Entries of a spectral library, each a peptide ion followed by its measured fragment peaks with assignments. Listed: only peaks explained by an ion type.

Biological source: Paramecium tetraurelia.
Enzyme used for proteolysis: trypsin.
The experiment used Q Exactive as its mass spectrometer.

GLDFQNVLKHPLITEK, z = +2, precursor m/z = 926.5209
700.424,100 = y6;1134.607,76 = b10-H2O;377.203,73 = y3;
286.139,58 = b3;110.072,55 = immonium H;837.486,55 = y7;
1078.662,54 = y9;783.951,27 = y13^2+;120.082,26 = immonium F;
143.119,25 = a2;147.114,22 = y1;129.102,21 = y1-H2O;
681.881,15 = b12^2+;887.464,14 = b8
ID confidence: near certain

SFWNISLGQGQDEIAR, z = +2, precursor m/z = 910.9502
1173.590,100 = y11;973.472,82 = y9;159.092,53 = immonium W;
1086.543,39 = y10;301.130,28 = internal WN;788.383,23 = y7;
1286.665,20 = y12;207.113,17 = a2;535.233,17 = b4;
488.283,15 = y4;421.187,8 = b3;603.311,6 = y5;
235.108,6 = b2;648.315,5 = b5;359.242,4 = y3
ID confidence: near certain

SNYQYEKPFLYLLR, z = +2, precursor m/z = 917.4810
921.556,100 = y7;202.083,37 = b2;1049.638,31 = y8;
1341.751,29 = y10;365.149,27 = b3;1178.683,25 = y9;
292.132,18 = internal YQ;136.077,17 = immonium Y;493.202,7 = b4;
175.120,7 = y1;564.353,5 = y4;101.073,4 = immonium Q;
120.082,4 = immonium F
ID confidence: near certain